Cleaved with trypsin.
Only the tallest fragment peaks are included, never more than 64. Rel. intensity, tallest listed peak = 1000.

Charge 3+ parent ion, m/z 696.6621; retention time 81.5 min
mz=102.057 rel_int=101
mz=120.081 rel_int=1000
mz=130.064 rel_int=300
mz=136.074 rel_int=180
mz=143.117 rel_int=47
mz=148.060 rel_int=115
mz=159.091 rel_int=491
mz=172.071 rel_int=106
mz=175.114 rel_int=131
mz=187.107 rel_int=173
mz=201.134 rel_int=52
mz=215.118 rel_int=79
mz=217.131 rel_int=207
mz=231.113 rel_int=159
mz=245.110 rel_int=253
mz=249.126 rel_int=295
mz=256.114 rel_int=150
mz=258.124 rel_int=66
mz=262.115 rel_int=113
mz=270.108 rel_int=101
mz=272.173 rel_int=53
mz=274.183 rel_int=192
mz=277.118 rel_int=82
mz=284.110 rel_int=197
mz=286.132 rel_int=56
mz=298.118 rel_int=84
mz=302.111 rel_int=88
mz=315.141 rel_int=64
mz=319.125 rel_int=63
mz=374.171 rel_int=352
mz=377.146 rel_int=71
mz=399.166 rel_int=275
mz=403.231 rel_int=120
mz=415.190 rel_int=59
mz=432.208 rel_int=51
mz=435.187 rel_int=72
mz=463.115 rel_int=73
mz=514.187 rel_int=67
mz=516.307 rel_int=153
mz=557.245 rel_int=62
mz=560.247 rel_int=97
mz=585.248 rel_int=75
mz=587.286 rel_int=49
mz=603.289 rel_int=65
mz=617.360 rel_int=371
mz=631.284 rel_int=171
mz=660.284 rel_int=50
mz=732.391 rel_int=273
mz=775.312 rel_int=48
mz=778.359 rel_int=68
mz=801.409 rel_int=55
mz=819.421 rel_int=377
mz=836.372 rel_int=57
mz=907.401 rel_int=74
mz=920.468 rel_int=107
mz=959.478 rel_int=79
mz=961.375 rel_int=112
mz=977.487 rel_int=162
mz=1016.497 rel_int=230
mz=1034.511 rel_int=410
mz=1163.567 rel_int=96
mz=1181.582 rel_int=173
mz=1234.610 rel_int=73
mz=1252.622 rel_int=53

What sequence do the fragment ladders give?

Since the precursor at m/z 696.6621 has charge 3+, its neutral mass is 2086.964 Da.

y-ion ladder, read starting at the C-terminus, from H2O plus a proton (19.018):
y2 274.183: +255.165 = a gap consistent with R + V
y3 403.231: +129.048 = E
y4 516.307: +113.076 = L/I
y5 617.360: +101.053 = T
y6 732.391: +115.031 = D
y7 819.421: +87.030 = S
y8 920.468: +101.047 = T
y9 977.487: +57.019 = G
y10 1034.511: +57.024 = G
y11 1181.582: +147.071 = F
y12 1252.622: +71.040 = A
Difference between MH+ and the last y ion: 835.35 = residues not identified by this step

Reading from the N-terminal end, the b series starts at a proton (1.007):
b2 277.118: +276.111 = a gap consistent with E + F
b3 374.171: +97.053 = P
b 836.372: +462.201 = residues not identified by this step
b 907.401: +71.029 = A

Result: [gap 276.111]P[gap 462.201]AFGGTSDTLE[gap 255.165], incomplete where a mass is shown. L stands for leucine or isoleucine, which have the same mass.

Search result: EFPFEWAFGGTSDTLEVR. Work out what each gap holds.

276.111 = EF (calculated 276.111)
462.201 = FEW (calculated 462.190)
255.165 = VR (calculated 255.170)
Its calculated mass is 2086.964 Da, and the precursor gives 2086.964.

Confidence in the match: 0.99
Assigned peaks:
274.183 y2
403.231 y3
516.307 y4
617.360 y5
732.391 y6
819.421 y7
920.468 y8
977.487 y9
1034.511 y10
1181.582 y11
1252.622 y12
277.118 b2
374.171 b3
836.372 b6
907.401 b7
801.409 y7-H2O
959.478 y9-H2O
1016.497 y10-H2O
1163.567 y11-H2O
1234.610 y12-H2O
102.057 a1
249.126 a2
258.124 internal WA
560.247 internal PFEW
631.284 internal PFEWA
778.359 internal PFEWAF
120.081 F immonium
159.091 W immonium